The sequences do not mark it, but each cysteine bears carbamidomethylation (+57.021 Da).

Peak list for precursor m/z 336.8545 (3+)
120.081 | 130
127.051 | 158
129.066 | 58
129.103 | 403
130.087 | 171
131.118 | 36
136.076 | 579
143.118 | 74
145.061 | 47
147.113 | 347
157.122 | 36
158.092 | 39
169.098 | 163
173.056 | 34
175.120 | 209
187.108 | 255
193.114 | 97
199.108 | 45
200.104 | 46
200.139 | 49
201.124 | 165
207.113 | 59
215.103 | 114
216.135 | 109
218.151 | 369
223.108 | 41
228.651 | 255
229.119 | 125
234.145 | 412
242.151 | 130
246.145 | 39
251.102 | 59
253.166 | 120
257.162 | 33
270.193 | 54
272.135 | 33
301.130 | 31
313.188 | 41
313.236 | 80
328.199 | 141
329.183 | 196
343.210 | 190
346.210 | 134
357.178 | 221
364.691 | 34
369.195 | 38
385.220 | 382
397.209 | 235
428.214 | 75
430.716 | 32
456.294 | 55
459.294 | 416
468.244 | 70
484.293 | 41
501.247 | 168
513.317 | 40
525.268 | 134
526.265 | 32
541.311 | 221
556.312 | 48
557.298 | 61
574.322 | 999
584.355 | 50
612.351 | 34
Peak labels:
- 147.113: y1
- 234.145: y2
- 397.209: y3
- 199.108: y3(2+)
- 468.244: y4
- 525.268: y5
- 270.193: b2
- 385.220: b3
- 193.114: b3(2+)
- 484.293: b4
- 541.311: b5
- 612.351: b6
- 129.103: y1-H2O
- 130.087: y1-NH3
- 216.135: y2-H2O
- 253.166: b2-NH3
- 456.294: a4
- 513.317: a5
- 584.355: a6
- 136.076: immonium Y
First choice: LRDVGAYSK, 0.99
Modifications: none
Calculated monoisotopic mass: 1007.5400 Da
Intensity explained: 39%
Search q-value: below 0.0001
Organism: Homo sapiens
Order not shown by the fragments: L1-R2

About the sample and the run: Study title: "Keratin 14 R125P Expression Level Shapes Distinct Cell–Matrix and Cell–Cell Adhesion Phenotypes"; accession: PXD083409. The biological material was derived from Homo sapiens. The sample was digested using trypsin. Instrument = Q Exactive HF.